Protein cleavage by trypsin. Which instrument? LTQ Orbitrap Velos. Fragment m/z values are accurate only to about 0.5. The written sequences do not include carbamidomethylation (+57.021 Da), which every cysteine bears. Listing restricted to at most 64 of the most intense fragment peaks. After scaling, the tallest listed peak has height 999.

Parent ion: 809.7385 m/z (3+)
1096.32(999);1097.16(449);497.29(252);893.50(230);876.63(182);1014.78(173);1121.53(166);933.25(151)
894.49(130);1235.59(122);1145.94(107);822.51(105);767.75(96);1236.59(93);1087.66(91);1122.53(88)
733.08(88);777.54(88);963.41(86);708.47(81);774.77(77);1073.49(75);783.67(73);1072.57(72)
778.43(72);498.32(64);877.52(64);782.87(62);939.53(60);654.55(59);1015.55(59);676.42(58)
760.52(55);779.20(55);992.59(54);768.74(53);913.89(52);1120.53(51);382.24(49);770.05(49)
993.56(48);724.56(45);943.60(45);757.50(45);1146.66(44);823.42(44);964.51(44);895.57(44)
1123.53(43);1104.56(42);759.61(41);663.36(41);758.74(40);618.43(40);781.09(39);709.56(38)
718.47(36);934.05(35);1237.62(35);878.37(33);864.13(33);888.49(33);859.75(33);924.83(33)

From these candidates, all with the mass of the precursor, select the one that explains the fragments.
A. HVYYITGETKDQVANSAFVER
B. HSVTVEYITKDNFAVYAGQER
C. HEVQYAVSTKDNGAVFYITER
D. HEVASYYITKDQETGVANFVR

Answer: A, HVYYITGETKDQVANSAFVER.

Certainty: near certain
Ion assignments:
y19²⁺	1096.32
y8	893.50
y16²⁺	876.63
y18²⁺	1014.78
y17²⁺	933.25
y8 isotope	894.49
y11	1235.59
y20²⁺	1145.94
y7	822.51
b13²⁺	767.75
y11 isotope	1236.59
y13²⁺	733.08
b6	777.54
b8	963.41
y6	708.47
b17²⁺	939.53
b11²⁺	654.55
b5	676.42
y9	992.59
y10	1120.53
b3-H2O	382.24
y7 isotope	823.42
b8 isotope	964.51
y11²⁺	618.43
y6 isotope	709.56
b12²⁺	718.47